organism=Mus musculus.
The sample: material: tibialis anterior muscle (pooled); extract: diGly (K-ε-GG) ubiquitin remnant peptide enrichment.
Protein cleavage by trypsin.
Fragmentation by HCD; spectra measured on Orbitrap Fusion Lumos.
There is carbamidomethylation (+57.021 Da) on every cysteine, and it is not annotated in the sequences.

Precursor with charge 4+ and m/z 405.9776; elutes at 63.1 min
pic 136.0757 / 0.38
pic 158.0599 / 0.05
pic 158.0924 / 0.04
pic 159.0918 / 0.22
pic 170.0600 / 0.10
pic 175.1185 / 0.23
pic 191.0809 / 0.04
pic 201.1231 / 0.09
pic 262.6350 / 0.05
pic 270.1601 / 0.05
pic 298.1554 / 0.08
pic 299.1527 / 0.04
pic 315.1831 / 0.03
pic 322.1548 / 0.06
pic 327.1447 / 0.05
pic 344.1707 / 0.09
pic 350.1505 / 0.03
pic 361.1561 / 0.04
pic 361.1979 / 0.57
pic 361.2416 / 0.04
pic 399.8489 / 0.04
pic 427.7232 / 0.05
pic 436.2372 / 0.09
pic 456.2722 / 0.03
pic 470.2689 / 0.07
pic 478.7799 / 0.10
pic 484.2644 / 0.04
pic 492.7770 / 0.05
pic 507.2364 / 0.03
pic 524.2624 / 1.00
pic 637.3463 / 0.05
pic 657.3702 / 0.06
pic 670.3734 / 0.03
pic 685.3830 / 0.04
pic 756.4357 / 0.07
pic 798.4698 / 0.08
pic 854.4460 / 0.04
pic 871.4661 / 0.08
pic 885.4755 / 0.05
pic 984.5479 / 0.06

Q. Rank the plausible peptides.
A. WKDKVVDLLYWR
Reliability: 99%
Other contenders: none in contention

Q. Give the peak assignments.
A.
- y3+, 524.2624
- y2+, 361.1979
- imm(Y), 136.0757
- y1+, 175.1185
- imm(W), 159.0918
- b7++, 436.2372
- y2-NH3+, 344.1707
- b2-NH3+, 298.1554
- b7+, 871.4661
- b6+, 756.4357
- b8+, 984.5479
- b5+, 657.3702
- internal YW-CO, 322.1548
- b7-NH3++, 427.7232
- y3++, 262.6350
- y4+, 637.3463
- b8++, 492.7770
- b8-NH3++, 484.2644
- b7-NH3+, 854.4460
- b2++, 158.0924
- internal YW, 350.1505
- y3-NH3+, 507.2364
- b2+, 315.1831

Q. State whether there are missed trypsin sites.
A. 2 found, after K2 and K4.

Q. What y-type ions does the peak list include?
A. y1, y2, y3 and y4.